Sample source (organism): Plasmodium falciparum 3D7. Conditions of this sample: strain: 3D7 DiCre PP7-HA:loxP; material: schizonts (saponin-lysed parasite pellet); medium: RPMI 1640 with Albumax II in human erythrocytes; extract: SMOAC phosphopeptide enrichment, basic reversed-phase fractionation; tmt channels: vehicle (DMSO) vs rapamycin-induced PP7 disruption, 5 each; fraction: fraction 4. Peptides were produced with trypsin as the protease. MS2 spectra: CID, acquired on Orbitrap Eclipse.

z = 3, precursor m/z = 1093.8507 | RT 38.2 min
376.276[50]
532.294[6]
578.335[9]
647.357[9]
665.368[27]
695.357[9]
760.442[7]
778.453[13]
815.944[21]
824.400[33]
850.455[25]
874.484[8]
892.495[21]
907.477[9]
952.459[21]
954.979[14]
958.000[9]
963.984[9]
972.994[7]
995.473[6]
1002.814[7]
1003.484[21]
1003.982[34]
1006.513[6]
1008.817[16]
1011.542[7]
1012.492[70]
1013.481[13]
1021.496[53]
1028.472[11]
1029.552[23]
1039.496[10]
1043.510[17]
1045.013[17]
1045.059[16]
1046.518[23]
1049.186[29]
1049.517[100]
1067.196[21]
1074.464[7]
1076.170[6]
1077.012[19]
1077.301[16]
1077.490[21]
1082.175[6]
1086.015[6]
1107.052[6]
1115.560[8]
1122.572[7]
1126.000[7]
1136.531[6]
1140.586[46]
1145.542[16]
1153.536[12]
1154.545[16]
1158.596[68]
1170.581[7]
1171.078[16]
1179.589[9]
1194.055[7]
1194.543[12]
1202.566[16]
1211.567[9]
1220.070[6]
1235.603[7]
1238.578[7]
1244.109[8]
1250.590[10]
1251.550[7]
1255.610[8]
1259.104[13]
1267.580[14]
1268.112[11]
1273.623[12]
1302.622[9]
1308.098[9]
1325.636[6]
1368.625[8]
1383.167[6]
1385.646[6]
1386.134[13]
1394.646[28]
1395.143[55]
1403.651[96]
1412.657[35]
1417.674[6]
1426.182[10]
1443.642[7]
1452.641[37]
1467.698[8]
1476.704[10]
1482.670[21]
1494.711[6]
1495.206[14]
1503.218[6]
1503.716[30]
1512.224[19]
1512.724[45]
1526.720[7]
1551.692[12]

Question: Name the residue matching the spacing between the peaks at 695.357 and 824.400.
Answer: The residue matching the gap of 129.043 is glutamate (E), residue mass 129.043.

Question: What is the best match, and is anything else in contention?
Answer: (+229.16)-TSNYEQSNNTNS(+79.97)K(+229.16)DEHNISSDK(+229.16)
Confidence: 0.99

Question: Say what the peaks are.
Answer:
376.276: y1
532.294: b3
578.335: y3
647.357: y4-H2O
665.368: y4
695.357: b4
760.442: y5-H2O
778.453: y5
815.944: y10 2+
824.400: b5
850.455: y11-H3PO4 2+
874.484: y6-H2O
892.495: y6
907.477: y12-H3PO4 2+
952.459: b6
954.979: b13-H3PO4 2+
958.000: y13-H3PO4 2+
1011.542: y7-H2O
1012.492: b14-H3PO4 2+
1029.552: y7
1039.496: b7
1077.012: b15-H3PO4 2+
1115.560: y16-H3PO4 2+
1126.000: b15 2+
1140.586: y8-H2O
1145.542: b16-H3PO4 2+
1153.536: b8
1154.545: b8 isotope
1158.596: y8
1179.589: y17-H3PO4 2+
1202.566: b17-H3PO4 2+
1220.070: y17-NH3 2+
1244.109: y18-H3PO4 2+
1251.550: b17 2+
1255.610: y9-H2O
1259.104: b18-H3PO4 2+
1267.580: b9
1273.623: y9
1302.622: b19-H3PO4 2+
1308.098: b18 2+
1325.636: y19-H3PO4 2+
1368.625: b10
1386.134: b20-H2O 2+
1403.651: b21-H3PO4 2+
1426.182: y21-H3PO4 2+
1443.642: b21-H2O 2+
1452.641: b21 2+
1482.670: b11
1551.692: b12-H3PO4

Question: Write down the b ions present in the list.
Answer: b3, b4, b5, b6, b7, b8, b9, b10, b11, b15, b17, b18 and b21.

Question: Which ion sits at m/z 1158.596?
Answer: The ion at m/z 1158.596 is y8, corresponding to the last 8 residues (EHNISSDK), charge 1+.